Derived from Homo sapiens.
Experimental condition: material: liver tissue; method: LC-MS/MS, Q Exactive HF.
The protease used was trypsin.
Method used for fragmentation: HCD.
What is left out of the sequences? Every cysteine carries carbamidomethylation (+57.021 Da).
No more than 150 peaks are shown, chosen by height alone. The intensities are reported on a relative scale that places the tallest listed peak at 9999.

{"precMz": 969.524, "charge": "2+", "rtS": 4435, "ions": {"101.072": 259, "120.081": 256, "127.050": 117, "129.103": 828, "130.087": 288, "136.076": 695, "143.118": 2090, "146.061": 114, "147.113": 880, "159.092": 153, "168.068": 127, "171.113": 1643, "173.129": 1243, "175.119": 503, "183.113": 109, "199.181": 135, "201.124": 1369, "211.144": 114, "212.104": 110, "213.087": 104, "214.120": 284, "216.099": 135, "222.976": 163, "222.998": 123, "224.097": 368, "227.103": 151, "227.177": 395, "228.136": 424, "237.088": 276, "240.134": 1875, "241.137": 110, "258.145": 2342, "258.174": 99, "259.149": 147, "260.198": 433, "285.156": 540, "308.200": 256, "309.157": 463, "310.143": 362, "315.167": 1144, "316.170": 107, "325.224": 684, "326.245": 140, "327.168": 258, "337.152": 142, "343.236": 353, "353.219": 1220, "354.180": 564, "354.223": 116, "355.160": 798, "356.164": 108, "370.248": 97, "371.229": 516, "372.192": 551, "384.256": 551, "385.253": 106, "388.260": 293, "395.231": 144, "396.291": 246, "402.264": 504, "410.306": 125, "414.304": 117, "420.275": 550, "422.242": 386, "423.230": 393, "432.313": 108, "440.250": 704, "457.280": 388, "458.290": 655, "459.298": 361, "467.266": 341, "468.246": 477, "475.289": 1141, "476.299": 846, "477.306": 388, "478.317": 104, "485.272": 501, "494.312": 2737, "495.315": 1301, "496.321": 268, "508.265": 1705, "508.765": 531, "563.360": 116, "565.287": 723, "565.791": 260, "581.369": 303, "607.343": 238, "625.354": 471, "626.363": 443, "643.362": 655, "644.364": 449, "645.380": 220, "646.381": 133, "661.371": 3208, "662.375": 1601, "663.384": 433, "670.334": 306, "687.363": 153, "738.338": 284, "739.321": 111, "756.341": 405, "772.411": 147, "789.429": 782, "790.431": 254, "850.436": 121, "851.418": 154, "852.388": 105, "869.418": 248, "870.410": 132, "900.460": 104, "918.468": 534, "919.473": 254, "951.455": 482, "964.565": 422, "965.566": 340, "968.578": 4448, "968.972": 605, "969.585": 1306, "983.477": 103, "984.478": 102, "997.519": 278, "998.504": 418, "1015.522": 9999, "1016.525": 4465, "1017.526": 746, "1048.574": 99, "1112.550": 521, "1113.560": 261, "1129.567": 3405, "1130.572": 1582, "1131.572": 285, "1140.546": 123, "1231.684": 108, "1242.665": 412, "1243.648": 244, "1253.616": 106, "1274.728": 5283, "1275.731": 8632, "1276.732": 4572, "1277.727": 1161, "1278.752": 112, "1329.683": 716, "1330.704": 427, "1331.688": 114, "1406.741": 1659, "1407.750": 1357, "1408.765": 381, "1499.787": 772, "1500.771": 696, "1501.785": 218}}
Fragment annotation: 147.113 [y(1)]; 260.198 [y(2)]; 388.260 [y(3)]; 475.289 [y(4)]; 661.371 [y(5)]; 789.429 [y(6)]; 918.468 [y(7)]; 1015.522 [y(8)]; 508.265 [y(8) 2+]; 1129.567 [y(9)]; 565.287 [y(9) 2+]; 1329.683 [y(11)]; 1499.787 [y(13)]; 129.103 [y(1)-H2O]; 130.087 [y(1)-NH3]; 370.248 [y(3)-H2O]; 371.229 [y(3)-NH3]; 457.280 [y(4)-H2O]; 643.362 [y(5)-H2O]; 900.460 [y(7)-H2O]; 997.519 [y(8)-H2O]; 998.504 [y(8)-NH3]; 1112.550 [y(9)-NH3]; 240.134 [int GIS-H2O]; 258.145 [int GIS]; 315.167 [int SLN]; 337.152 [int PEQ-H2O]; 355.160 [int PEQ]; 101.072 [imm. Q]; 159.092 [imm. W]; 241.137 [int GIS-H2O isotope]; 259.149 [int GIS isotope]; 316.170 [int SLN isotope]; 356.164 [int PEQ isotope]; 508.765 [y(8) 2+ isotope]; 565.791 [y(9) 2+ isotope]; 644.364 [y(5)-H2O isotope]; 662.375 [y(5) isotope]; 663.384 [y(5) 2nd isotope]; 790.431 [y(6) isotope]; 919.473 [y(7) isotope]; 1016.525 [y(8) isotope]; 1017.526 [y(8) 2nd isotope]; 1113.560 [y(9)-NH3 isotope]; 1130.572 [y(9) isotope]; 1131.572 [y(9) 2nd isotope]
Peptide: PGRKGISLNPEQWSQLK
Estimated confidence: highly likely, 90%
Modified residues: none
Chemical formula: C86H140N26O25
Share of listed intensity explained: 42%
Protein match: Activated RNA polymerase II transcriptional coactivator p15 (SUB1, P53999)
Observed mass: 1937.033 Da
Order not shown by the fragments: P1-K4, G5-I6, S7-L8